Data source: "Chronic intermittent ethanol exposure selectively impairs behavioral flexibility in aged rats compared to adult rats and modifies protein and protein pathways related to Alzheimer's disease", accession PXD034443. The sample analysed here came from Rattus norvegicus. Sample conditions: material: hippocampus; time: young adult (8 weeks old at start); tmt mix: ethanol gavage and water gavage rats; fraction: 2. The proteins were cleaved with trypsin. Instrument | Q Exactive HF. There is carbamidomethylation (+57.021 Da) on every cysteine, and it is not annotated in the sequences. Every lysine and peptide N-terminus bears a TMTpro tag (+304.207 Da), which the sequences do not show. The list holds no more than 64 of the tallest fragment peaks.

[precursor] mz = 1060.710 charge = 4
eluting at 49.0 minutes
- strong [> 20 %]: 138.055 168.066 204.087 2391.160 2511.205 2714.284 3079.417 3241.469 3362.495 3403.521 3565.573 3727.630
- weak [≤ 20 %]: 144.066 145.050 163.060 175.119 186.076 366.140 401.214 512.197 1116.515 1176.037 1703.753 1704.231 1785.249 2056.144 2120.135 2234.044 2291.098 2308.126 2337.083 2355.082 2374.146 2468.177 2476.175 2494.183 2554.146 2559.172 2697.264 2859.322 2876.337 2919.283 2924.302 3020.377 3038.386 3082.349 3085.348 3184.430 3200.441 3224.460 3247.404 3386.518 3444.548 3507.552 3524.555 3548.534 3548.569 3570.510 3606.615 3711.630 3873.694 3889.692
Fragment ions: nothing assigned
Putative peptide: unknown
Precursor neutral mass: 4238.811 Da